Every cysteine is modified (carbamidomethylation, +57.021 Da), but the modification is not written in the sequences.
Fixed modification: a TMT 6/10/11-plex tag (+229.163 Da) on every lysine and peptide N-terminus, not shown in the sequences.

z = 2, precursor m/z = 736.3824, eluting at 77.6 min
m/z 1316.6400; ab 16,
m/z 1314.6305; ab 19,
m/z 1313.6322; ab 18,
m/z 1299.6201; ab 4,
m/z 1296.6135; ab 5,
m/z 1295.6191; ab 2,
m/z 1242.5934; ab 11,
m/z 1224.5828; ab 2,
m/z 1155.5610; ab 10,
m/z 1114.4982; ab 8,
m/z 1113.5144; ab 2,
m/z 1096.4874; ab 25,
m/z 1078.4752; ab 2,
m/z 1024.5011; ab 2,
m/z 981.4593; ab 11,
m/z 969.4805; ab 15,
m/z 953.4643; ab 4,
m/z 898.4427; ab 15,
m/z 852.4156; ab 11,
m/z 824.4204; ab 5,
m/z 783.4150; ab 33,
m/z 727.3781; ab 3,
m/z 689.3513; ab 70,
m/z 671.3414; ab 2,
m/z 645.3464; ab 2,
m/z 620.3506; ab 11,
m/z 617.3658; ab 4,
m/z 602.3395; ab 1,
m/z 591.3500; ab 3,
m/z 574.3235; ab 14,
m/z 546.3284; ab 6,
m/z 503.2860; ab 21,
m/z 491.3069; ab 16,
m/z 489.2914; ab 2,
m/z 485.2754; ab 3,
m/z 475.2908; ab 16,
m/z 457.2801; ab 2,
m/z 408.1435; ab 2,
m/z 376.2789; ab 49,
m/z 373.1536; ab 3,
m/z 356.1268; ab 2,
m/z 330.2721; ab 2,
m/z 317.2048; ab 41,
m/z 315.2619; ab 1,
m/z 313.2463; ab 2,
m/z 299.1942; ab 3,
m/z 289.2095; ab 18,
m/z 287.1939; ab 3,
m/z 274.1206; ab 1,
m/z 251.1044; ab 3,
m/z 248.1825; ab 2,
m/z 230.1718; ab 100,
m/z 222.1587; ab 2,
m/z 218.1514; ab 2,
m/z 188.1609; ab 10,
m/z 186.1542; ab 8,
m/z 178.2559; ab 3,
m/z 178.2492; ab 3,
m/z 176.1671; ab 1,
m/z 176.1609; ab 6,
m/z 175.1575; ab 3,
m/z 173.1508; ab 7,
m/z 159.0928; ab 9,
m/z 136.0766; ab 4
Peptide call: SWADYEDK
How sure: very strong, 99%
Modifications: only the fixed ones
Error: +7.2 ppm
Intensity explained: 76%
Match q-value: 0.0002
Protein match: CRISPR-associated protein TM1801 (Dhaf_2185, B8FSK8)
Location: 267-274
Protein's organism: Desulfitobacterium hafniense
Measured neutral mass: 1470.750 Da
Peaks accounted for: y1 376.2789; y2 491.3069; y3 620.3506; y4 783.4150; y5 898.4427; y6 969.4805; y7 1155.5610; b1 317.2048; b2 503.2860; b3 574.3235; b4 689.3513; b5 852.4156; b6 981.4593; b7 1096.4874; y3-H2O 602.3395; b2-H2O 485.2754; b4-H2O 671.3414; b7-H2O 1078.4752; a1 289.2095; a2 475.2908; a3 546.3284; a5 824.4204; a6 953.4643; parent-H2O^2 727.3781; internal WAD 373.1536; internal DYE 408.1435; immonium Y 136.0766; immonium W 159.0928; cleaved tag 230.1718

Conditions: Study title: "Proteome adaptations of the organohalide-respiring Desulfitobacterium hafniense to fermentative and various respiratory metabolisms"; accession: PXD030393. The sample was taken from Desulfitobacterium hafniense DCB-2. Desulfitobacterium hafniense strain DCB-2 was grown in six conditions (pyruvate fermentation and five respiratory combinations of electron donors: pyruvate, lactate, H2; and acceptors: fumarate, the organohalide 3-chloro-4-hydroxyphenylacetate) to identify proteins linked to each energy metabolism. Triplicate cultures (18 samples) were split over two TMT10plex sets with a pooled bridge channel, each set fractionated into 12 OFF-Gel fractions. Sample details: strain: DCB-2; material: cells; extract: OFF-Gel peptide fraction; fraction: 01. Digested with trypsin. Instrument: Orbitrap Fusion Lumos (fragmentation by HCD).